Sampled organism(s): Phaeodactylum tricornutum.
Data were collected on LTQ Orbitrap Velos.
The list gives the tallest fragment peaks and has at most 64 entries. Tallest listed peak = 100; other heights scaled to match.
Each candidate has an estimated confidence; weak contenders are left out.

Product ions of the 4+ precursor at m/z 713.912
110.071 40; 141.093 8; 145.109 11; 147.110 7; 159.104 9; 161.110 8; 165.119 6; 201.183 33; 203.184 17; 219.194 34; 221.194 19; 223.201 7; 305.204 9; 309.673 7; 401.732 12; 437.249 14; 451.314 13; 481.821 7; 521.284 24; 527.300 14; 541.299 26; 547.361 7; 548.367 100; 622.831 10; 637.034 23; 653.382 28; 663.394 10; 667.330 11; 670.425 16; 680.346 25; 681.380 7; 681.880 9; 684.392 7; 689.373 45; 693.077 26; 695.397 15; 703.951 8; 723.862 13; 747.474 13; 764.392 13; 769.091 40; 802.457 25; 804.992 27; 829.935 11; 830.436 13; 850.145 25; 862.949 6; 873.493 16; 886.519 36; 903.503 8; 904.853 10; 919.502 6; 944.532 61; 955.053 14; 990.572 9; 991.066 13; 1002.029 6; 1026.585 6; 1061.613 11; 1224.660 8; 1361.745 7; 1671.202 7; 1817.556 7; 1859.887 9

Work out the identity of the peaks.
110.071 is imm. H; 451.314 is y1; 521.284 is b2; 541.299 is b8++; 548.367 is y2; 622.831 is b9++; 637.034 is y11+++; 663.394 is y3; 680.346 is b10++; 684.392 is y13+++; 689.373 is b4; 703.951 is y7++; 723.862 is b11++; 747.474 is y8++; 764.392 is b12-H2O++; 769.091 is b16+++; 802.457 is b5; 804.992 is y9++; 829.935 is b13++; 830.436 is b13++ 13C; 873.493 is b6; 886.519 is y10++; 944.532 is b7; 955.053 is y11++; 990.572 is y12++; 991.066 is y12++ 13C

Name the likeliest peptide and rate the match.
  (+304.21)-SEPAIAAHYDSVLVK(+304.21)DPK(+304.21) 0.99

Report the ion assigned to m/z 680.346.
m/z 680.346 is assigned as b10++, that is, the first 10 residues (SEPAIAAHYD), charge 2+.

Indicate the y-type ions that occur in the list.
y1, y2, y3, y7, y8, y9, y10, y11, y12 and y13.